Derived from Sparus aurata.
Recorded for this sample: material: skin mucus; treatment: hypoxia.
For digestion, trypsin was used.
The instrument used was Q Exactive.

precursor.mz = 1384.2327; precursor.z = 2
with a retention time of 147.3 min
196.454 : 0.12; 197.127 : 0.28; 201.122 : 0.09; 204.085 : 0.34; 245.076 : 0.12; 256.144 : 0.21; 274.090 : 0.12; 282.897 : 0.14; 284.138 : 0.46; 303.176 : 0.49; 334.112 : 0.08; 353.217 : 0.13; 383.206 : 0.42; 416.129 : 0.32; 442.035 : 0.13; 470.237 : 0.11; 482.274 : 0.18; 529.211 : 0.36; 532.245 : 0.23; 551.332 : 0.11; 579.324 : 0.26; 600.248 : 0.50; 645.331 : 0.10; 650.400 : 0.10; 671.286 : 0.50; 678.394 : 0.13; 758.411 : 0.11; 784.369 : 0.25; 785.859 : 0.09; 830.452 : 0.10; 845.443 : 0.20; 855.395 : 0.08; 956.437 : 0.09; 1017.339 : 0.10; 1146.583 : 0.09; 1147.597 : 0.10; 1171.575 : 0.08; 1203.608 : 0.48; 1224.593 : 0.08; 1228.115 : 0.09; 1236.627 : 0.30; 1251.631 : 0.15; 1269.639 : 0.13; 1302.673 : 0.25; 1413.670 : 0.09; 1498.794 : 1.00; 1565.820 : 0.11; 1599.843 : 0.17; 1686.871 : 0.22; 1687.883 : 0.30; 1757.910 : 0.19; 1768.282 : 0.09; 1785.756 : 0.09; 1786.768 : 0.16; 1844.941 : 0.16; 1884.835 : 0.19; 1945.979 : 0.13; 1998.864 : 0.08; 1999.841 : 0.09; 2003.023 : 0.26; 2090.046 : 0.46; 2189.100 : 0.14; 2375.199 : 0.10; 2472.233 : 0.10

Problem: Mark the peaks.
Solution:
303.176  y2 +QR
532.245  y4 +ND
645.331  y5 +I
758.411  y6 +L
845.443  y7 +S
1146.583  y10 +GML
1203.608  y11 +G
1302.673  y12 +V
1498.794  y14 +PV
1599.843  y15 +T
1686.871  y16 +S
1757.910  y17 +A
1844.941  y18 +S
1945.979  y19 +T
2003.023  y20 +G
2090.046  y21 +S
2189.100  y22 +V
2375.199  y23 +W
2472.233  y24 +P
1236.627  y24++
197.127  b2 +VP
579.324  b5 +VPW
678.394  b6 +V
1269.639  b13
1228.115  y24-NH3++
1251.631  b13-H2O
551.332  a5
650.400  a6
201.122  int(LS)
256.144  int(PW-CO)
284.138  int(PW)
353.217  int(PVVG)
383.206  int(VPW)
470.237  int(PWVS)
482.274  int(VPWV)
1147.597  y10 iso1
1687.883  y16 iso1

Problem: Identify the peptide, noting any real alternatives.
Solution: VPVPWVSGTSASTPVVGGMLSLINDQR, confident

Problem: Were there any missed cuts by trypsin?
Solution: Zero.